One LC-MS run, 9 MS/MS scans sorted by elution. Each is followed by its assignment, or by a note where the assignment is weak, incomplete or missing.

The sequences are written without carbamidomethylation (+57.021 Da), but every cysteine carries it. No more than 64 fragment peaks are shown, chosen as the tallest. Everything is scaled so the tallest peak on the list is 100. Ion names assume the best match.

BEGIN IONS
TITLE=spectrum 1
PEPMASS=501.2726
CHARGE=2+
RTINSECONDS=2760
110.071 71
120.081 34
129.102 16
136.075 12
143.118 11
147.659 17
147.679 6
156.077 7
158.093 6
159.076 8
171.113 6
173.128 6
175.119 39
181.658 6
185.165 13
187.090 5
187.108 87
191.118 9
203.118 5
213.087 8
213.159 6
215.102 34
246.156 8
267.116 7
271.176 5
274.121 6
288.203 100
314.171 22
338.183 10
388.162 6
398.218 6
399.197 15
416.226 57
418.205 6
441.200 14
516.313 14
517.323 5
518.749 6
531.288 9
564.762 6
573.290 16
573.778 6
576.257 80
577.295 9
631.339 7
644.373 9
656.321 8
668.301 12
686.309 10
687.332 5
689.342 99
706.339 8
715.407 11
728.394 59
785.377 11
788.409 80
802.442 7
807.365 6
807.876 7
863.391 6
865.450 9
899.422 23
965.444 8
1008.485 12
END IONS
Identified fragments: 175.119 -> y1, 246.156 -> y2, 418.205 -> y4, 531.288 -> y5, 644.373 -> y6, 715.407 -> y7, 159.076 -> b2, 158.093 -> y1-17
Sequence: TGQALLGDAR (prob. 0.75) / QASALDIQR (prob. 0.15)
Measured neutral mass: 1000.531 Da
Probably mixed in: VAERAEEVNHHPDIDIR, charge 4, m/z 500.75; its peaks: 171.113 -> b2, 288.203 -> y2, 516.313 -> y4, 631.339 -> y5, 728.394 -> y6, 785.377 -> b7, 865.450 -> y7

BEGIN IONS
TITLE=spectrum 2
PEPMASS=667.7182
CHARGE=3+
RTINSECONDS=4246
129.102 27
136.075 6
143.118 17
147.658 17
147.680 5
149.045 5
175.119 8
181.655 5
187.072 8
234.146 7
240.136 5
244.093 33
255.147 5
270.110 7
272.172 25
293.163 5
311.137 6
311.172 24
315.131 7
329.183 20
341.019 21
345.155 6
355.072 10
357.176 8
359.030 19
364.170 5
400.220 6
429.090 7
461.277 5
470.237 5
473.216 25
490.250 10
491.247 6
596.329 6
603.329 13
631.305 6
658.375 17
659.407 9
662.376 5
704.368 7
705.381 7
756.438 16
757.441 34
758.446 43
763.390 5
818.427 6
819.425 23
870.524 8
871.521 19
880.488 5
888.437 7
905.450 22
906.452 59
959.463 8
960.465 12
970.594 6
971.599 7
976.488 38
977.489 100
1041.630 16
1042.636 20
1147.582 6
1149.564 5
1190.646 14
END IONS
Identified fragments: 234.146 -> y2, 461.277 -> y4, 659.407 -> y6, 1190.646 -> y11, 880.488 -> y16(2+), 129.102 -> y1-18, 136.075 -> Y immonium
Sequence: KIEQALKPGDYVVVQVSK (prob. 0.90)
Modified residues: none; Molecular formula: C91H153N23O27; Cleavages seen: 5 of 17; Protein match: Ribonuclease E (rne, P71905); Location: 423-440; Measured neutral mass: 2000.133 Da

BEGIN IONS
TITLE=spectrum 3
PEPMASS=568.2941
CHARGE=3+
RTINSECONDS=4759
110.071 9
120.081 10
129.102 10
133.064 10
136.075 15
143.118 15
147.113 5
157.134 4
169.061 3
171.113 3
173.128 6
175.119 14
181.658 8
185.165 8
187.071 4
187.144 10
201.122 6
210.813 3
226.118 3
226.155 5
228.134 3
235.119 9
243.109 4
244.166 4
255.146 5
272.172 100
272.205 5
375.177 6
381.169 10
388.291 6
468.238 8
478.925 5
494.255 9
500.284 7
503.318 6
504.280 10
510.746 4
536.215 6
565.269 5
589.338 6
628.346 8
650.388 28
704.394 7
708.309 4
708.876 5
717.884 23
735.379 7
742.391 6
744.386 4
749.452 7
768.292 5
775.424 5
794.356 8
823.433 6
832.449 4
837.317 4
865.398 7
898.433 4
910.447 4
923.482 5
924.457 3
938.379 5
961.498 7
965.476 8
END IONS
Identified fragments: 175.119 -> y1, 272.172 -> y2, 500.284 -> y4, 628.346 -> y6, 742.391 -> y7, 381.169 -> b3, 494.255 -> b4, 704.394 -> b6, 775.424 -> b7, 832.449 -> b8, 961.498 -> b9, 255.146 -> y2-17, 910.447 -> y9-18, 243.109 -> int NGA, 110.071 -> H immonium
Sequence: WGHLPLAGENGAIDPR (prob. 0.99)
Modified residues: none; Molecular formula: C76H115N23O22; Cleavages seen: 10 of 15; Protein match: Release factor glutamine methyltransferase (prmC, P9WHV3); Location: 281-296; Measured neutral mass: 1701.860 Da

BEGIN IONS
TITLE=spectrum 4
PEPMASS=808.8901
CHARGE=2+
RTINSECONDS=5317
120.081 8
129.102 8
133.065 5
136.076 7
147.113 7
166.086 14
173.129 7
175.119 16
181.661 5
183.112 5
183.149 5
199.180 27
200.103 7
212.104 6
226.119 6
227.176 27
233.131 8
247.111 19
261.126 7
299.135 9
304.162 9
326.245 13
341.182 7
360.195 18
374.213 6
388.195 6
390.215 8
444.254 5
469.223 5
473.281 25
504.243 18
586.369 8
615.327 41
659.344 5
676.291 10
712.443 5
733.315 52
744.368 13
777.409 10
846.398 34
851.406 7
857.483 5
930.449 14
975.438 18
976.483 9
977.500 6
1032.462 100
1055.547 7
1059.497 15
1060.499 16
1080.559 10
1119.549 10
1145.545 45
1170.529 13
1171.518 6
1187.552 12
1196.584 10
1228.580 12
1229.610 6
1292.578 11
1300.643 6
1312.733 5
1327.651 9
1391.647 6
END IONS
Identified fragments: 147.113 -> y1, 390.215 -> y3, 615.327 -> y5, 744.368 -> y6, 930.449 -> y7, 1059.497 -> y8, 1187.552 -> y9, 1300.643 -> y10, 129.102 -> y1-18, 1170.529 -> y9-17, 212.104 -> b3-18, 299.135 -> b4-18, 1060.499 -> y8 iso1
Sequence: ASASLQEWEPQGWK (prob. 0.99)
Modified residues: none; Molecular formula: C73H105N19O23; Cleavages seen: 8 of 13; Protein match: ESX-5 secretion system protein EccE5 (eccE5, P9WJE3); Location: 177-190; Measured neutral mass: 1615.766 Da
Probably mixed in: LIVM[Oxidation]IGEIGGDAEER, charge 2, m/z 809.41; its peaks: 175.119 -> y1, 227.176 -> b2, 304.162 -> y2, 326.245 -> b3, 473.281 -> b4, 504.243 -> y4, 586.369 -> b5, 676.291 -> y6, 733.315 -> y7, 846.398 -> y8, 975.438 -> y9, 1032.462 -> y10, 1145.545 -> y11, 1292.578 -> y12, 1391.647 -> y13

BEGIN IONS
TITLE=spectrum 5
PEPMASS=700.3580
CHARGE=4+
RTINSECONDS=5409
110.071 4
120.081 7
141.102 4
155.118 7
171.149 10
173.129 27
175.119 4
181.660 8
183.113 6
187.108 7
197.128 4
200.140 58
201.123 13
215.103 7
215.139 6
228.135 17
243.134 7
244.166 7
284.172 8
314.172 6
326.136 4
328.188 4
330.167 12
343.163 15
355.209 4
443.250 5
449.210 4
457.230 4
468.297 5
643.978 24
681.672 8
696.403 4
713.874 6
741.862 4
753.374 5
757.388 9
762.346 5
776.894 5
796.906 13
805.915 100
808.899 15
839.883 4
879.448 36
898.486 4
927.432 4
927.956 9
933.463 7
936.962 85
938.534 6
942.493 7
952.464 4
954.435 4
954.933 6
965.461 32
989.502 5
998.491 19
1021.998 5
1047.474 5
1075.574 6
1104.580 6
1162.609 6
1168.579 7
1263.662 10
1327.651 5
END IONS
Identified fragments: 175.119 -> y1, 1168.579 -> y10, 808.899 -> y14(2+), 965.461 -> y17(2+), 643.978 -> y17(3+), 1021.998 -> y18(2+), 681.672 -> y18(3+), 201.123 -> b2, 330.167 -> b3, 443.250 -> b4, 1104.580 -> y10-64, 776.894 -> y14-64(2+), 933.463 -> y17-64(2+), 183.113 -> b2-18, 757.388 -> b14-18(2+), 173.129 -> a2, 314.172 -> int VDV, 328.188 -> int LVD, 457.230 -> int ELVD, 110.071 -> H immonium
Sequence: TVELVDVLPSEPHDVPM[Oxidation]THALTPER (prob. 0.90)
Modified residues: oxidation on M17; Molecular formula: C122H196N32O41S; Cleavages seen: 8 of 24; Protein match: 5-formyltetrahydrofolate cyclo-ligase (Rv0992c, O05575); Location: 164-188; Measured neutral mass: 2797.403 Da
Probably mixed in: NIDFPSYTSHELVEIAHK, charge 3, m/z 700.69; its peaks: 228.135 -> b2, 284.172 -> y2, 343.163 -> b3, 355.209 -> y3, 468.297 -> y4, 696.403 -> y6, 938.534 -> y8

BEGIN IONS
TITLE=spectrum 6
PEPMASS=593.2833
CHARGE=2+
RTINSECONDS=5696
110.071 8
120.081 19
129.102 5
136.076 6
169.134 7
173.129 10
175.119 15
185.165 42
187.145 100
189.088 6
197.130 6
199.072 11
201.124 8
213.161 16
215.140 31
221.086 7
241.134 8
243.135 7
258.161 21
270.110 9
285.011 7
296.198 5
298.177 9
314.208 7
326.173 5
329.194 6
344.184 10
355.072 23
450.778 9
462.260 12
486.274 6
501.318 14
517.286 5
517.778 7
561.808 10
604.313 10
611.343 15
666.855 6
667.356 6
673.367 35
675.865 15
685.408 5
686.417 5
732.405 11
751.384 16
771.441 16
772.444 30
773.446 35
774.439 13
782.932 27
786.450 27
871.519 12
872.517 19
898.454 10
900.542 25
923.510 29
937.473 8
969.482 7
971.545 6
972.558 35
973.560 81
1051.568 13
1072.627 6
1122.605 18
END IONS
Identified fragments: 604.313 -> y5, 751.384 -> y6, 898.454 -> y7, 969.482 -> y8, 129.102 -> y1-18, 199.072 -> b2-18, 270.110 -> b3-18, 189.088 -> a2, 120.081 -> F immonium
Sequence: DTAFFWDGVK (prob. 0.90)
Modified residues: none; Molecular formula: C57H76N12O16; Cleavages seen: 4 of 9; Protein match: 3-oxo-4,17-pregnadiene-20-carboxyl-CoA hydratase alpha subunit (chsH2, I6YGF8); Location: 193-202; Measured neutral mass: 1184.552 Da
Probably mixed in: TLTLEVAQHLGDNLVR, charge 3, m/z 593.67; its peaks: 175.119 -> y1, 215.140 -> b2, 501.318 -> y4, 673.367 -> y6, 786.450 -> y7, 923.510 -> y8, 1051.568 -> y9, 1122.605 -> y10

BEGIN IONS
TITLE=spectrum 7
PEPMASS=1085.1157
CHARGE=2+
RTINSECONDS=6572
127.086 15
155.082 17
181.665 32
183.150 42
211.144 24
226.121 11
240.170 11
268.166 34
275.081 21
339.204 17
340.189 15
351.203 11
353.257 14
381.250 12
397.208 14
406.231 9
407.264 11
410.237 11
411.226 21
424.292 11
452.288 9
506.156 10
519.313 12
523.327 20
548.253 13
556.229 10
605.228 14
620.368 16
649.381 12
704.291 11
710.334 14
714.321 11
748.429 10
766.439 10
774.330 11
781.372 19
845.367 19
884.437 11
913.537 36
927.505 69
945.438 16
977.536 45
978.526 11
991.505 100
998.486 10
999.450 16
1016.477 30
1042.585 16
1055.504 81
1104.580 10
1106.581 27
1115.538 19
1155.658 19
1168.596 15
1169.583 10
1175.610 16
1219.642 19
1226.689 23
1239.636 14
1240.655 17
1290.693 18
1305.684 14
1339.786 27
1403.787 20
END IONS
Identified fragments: 406.231 -> y4, 519.313 -> y5, 620.368 -> y6, 977.536 -> y9, 1106.581 -> y10, 1290.693 -> y12, 1403.787 -> y13, 155.082 -> b2, 268.166 -> b3, 381.250 -> b4, 452.288 -> b5, 523.327 -> b6, 766.439 -> b9, 913.537 -> y9-64, 1042.585 -> y10-64, 1155.658 -> y11-64, 1339.786 -> y13-64, 748.429 -> b9-18, 127.086 -> a2, 240.170 -> a3, 353.257 -> a4, 424.292 -> a5, 340.189 -> int IEP, 411.226 -> int AIEP
Sequence: GPLLAAGSVLAIEPM[Oxidation]LTLGTTK (prob. 0.99)
Modified residues: oxidation on M15; Molecular formula: C97H169N23O30S; Cleavages seen: 12 of 21; Protein match: Methionine aminopeptidase 1 (map-1, P9WK21); Location: 207-228; Measured neutral mass: 2168.217 Da

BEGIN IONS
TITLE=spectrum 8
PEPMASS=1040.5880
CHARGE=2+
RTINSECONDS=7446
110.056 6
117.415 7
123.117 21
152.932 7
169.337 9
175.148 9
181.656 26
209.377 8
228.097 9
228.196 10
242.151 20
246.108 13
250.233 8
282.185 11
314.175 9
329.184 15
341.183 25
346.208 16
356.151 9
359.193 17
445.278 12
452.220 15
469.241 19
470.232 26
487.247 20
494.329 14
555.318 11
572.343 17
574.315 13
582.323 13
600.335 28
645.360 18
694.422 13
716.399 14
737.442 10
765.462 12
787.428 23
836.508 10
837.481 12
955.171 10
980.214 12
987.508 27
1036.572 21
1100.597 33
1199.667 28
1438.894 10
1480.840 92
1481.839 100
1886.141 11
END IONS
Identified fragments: 346.208 -> y3, 445.278 -> y4, 574.315 -> y5, 645.360 -> y6, 716.399 -> y7, 787.428 -> y8, 987.508 -> y10, 1100.597 -> y11, 1199.667 -> y12, 1480.840 -> y15, 246.108 -> b3, 359.193 -> b4, 487.247 -> b5, 600.335 -> b6, 329.184 -> y3-17, 228.097 -> b3-18, 341.183 -> b4-18, 469.241 -> b5-18, 470.232 -> b5-17, 582.323 -> b6-18, 572.343 -> a6, 242.151 -> int LQ, 1481.839 -> y15 iso1
Sequence: TGSLQLPLAVLAEAAAEVQAK (prob. 0.99)
Modified residues: none; Molecular formula: C92H158N24O30; Cleavages seen: 13 of 20; Protein match: Conserved alanine and leucine rich protein (Rv2714, I6YA29); Location: 236-256; Measured neutral mass: 2079.161 Da

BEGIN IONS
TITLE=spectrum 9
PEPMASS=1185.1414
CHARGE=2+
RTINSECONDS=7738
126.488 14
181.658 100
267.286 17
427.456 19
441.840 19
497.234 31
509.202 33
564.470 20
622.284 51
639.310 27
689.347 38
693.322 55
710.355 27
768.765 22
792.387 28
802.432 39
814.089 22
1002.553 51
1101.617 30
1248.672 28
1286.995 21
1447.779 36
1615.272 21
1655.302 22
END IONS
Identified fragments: 689.347 -> y6, 802.432 -> y7, 1002.553 -> y9, 1101.617 -> y10, 1447.779 -> y13, 639.310 -> b7, 509.202 -> b6-17, 622.284 -> b7-17, 693.322 -> b8-17, 792.387 -> b9-17
Sequence: AAGPDNLAVIAQFVSLLGEVEQK (prob. 0.90)
Modified residues: none; Molecular formula: C106H173N27O34; Cleavages seen: 6 of 22; Protein match: S-adenosylmethionine-dependent methyltransferase Rv2258c (Rv2258c, O53532); Location: 97-119; Measured neutral mass: 2368.268 Da

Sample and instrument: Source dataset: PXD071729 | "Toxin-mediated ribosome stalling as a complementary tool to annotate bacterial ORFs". The sample originates from Mycobacterium tuberculosis H37Rv. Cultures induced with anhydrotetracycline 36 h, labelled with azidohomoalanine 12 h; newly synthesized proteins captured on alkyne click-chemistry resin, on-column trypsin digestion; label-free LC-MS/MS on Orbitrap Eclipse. For digestion, trypsin was used. Spectra were acquired on Orbitrap Eclipse.